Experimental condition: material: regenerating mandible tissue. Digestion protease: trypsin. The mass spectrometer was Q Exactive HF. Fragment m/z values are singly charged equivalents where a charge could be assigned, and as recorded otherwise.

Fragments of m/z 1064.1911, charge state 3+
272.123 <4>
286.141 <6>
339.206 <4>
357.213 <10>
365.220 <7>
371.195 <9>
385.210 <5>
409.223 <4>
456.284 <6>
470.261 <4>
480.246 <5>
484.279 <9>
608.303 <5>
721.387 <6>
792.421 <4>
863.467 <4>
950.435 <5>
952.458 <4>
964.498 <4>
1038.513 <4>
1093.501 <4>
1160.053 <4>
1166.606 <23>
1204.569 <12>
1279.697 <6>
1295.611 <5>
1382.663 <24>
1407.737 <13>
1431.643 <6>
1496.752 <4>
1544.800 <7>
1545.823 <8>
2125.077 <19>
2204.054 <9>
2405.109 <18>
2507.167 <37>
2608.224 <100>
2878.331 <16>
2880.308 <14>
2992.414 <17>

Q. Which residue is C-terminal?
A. It is lysine (K).

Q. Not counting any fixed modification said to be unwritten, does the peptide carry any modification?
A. Yes, modified as follows: carbamidomethylation on C12.

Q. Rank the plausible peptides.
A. VVLDGVTTSDEC[Carbamidomethyl]QELHQITTTAALQDAFK, 99%

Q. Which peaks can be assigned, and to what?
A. {"272.123": "internal DGV", "286.141": "internal LDG", "357.213": "internal TAAL", "365.220": "y3", "371.195": "internal QEL", "385.210": "internal VLDG", "456.284": "a5", "480.246": "y4", "484.279": "b5", "608.303": "y5", "721.387": "y6", "792.421": "y7", "863.467": "y8", "964.498": "y9", "1160.053": "y20++", "1166.606": "y11", "1279.697": "y12", "1295.611": "y23-H2O++", "1382.663": "y25++", "1407.737": "y13", "1431.643": "y26-NH3++", "1544.800": "y14", "2204.054": "y19", "2507.167": "y22", "2608.224": "y23", "2880.308": "b27-NH3", "2992.414": "y27"}

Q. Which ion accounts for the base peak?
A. That peak, m/z 2608.224, is y23: the last 23 residues (TTSDECQELHQITTTAALQDAFK), charge 1+.

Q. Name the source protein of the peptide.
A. procollagen-proline 3-dioxygenase (p3h1, A0A0R4I9E8), residues 479 to 507.